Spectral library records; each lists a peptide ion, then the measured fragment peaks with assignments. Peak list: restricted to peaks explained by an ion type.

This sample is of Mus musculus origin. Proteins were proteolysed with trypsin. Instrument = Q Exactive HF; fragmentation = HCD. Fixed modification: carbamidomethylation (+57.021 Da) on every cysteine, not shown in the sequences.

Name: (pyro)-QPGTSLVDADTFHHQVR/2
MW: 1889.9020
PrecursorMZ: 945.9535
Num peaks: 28
131.0810 37 internal-GT-CO
159.0760 13 internal-GT
175.1183 40 y1
201.1229 5 internal-SL
209.0919 17 b2
274.1853 18 y2
339.1658 13 a4
349.1510 20 b4-H2O
367.1595 90 b4
402.2442 39 y3
436.1805 100 b5-H2O
454.1908 30 b5
539.3024 63 y4
549.2640 43 b6-H2O
555.7755 10 y9²⁺
567.2747 19 b6
666.3425 13 b7
676.3591 40 y5
823.4332 18 y6
924.4750 45 y7
936.9476 5 precursor-H2O²⁺
1039.4960 27 y8
1110.5394 49 y9
1208.5365 5 y10-NH3
1225.5647 93 y10
1324.6298 71 y11
1437.7280 21 y12
1524.7369 11 y13
Est. probability: 99%

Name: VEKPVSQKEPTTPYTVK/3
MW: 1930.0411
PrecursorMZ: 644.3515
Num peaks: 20
129.1018 100 y1-H2O
130.0864 10 y1-NH3
136.0753 3 imm Y
147.1127 11 y1
201.1226 19 a2
229.1168 11 b2
344.1567 3 internal-TPY-H2O
347.2271 6 y3
362.1685 3 internal-TPY
412.2130 3 internal-PVSQ
453.7471 3 y8²⁺
540.3101 7 internal-PVSQK
607.3439 18 y5
669.3533 12 internal-PVSQKE
708.3878 6 y6
751.3918 6 b7-NH3
787.9178 3 y14²⁺
809.4288 3 y7
906.4888 39 y8
1035.5272 8 y9
Est. probability: 99%